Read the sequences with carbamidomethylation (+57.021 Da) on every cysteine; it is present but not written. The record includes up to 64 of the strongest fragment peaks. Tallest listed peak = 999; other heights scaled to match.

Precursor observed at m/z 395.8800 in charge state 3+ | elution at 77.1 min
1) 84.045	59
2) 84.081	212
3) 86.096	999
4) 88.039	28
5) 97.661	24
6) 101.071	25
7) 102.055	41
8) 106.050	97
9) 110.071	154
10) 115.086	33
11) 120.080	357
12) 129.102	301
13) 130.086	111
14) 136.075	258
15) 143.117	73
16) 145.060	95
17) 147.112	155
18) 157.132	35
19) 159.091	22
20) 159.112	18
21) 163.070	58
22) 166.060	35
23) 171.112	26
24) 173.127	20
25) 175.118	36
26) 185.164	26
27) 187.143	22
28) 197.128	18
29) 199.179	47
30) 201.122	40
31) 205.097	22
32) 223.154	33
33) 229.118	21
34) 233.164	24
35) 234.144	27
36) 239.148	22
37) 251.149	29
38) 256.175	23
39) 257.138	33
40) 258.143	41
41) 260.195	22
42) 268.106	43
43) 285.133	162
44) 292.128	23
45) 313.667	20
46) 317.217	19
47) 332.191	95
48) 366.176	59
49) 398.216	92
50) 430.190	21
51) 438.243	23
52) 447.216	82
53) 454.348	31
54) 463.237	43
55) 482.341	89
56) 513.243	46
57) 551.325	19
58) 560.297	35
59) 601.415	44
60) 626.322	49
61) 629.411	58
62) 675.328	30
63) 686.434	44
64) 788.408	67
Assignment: LFHIDLN[Deamidated]GQK [98%]
Modifications: deamidation on N7 | Molecular formula: C54H84N14O16 | Precursor error: -0.7 ppm | Intensity explained: 70% | Order not fixed by the main ion series: L1-F2, G8-Q9
Identified fragments: y1 147.11, y3 332.19, y4 447.22, y5 560.30, y6 675.33, y7 788.41, y8++ 463.24, b3 398.22, b5 626.32, b5++ 313.67, y1-H2O 129.10, y1-NH3 130.09, y2-NH3 258.14, y4-NH3 430.19, a2 233.16, ID-CO internal 201.12, HI-CO internal 223.15, ID internal 229.12, HI internal 251.15, FH-CO internal 257.14, FH internal 285.13, HID internal 366.18, FHID internal 513.24, Imm-Q-NH3 84.05, Imm-K-NH3 84.08, Imm-L/I 86.10, Imm-D 88.04, Imm-Q 101.07, Imm-H 110.07, Imm-F 120.08

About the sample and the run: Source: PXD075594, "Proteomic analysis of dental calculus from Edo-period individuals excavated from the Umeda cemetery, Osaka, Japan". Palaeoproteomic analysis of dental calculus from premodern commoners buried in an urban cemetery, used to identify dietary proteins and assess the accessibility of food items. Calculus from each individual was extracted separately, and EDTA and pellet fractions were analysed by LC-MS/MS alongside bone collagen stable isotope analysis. Protease: trypsin. Run on Q Exactive Plus, fragmented with HCD.